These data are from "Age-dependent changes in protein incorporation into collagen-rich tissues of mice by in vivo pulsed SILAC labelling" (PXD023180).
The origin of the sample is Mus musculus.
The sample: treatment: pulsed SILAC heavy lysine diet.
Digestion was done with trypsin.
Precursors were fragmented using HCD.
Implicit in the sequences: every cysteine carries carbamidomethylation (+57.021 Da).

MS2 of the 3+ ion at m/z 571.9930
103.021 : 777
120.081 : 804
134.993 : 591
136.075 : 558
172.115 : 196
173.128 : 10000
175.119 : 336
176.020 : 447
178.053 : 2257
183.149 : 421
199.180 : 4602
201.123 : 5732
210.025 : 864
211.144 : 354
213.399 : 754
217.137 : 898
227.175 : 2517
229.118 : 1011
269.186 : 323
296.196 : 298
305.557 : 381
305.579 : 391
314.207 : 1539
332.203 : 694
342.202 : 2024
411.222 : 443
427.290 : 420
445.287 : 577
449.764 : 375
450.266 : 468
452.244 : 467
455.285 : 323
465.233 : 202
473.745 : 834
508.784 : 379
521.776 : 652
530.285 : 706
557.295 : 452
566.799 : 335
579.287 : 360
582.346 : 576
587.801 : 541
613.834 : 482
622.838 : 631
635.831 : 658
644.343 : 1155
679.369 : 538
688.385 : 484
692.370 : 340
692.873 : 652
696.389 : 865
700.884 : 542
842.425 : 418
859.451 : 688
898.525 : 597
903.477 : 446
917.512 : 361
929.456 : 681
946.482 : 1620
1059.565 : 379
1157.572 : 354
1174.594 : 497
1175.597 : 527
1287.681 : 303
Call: SLILLDLSYNHLR[Deamidated]R (0.85) or SLILLDLSYNHLRR[Deamidated] (0.05)
Modified residues: citrullination on R13
Calculated mass: 1712.9574 Da
Precursor error: -0.1 ppm
Bond coverage: 12 of 13
Protein: Fibromodulin (Fmod, P50608)
Measured neutral mass: 1712.957 Da
Residues the ladder does not order: S1-L2
What each peak is for the first candidate: y1 (175.119), y2 (332.203), y3 (445.287), y4 (582.346), y5 (696.389), y6 (859.451), y7 (946.482), y7(2+) (473.745), y8 (1059.565), y8(2+) (530.285), y9 (1174.594), y9(2+) (587.801), y10 (1287.681), y10(2+) (644.343), y11(2+) (700.884), b2 (201.123), b3 (314.207), b4 (427.290), y6-17 (842.425), y7-17 (929.456), y7-17(2+) (465.233), y8-17(2+) (521.776), y9-17 (1157.572), y9-17(2+) (579.287), y10-17(2+) (635.831), y11-17(2+) (692.370), b3-18 (296.196), a2 (173.128), int LI-28 (199.180), int LI (227.175), int LD (229.118), int LLD (342.202), int ILLD (455.285), Y immonium (136.075), y9 isotope (1175.597)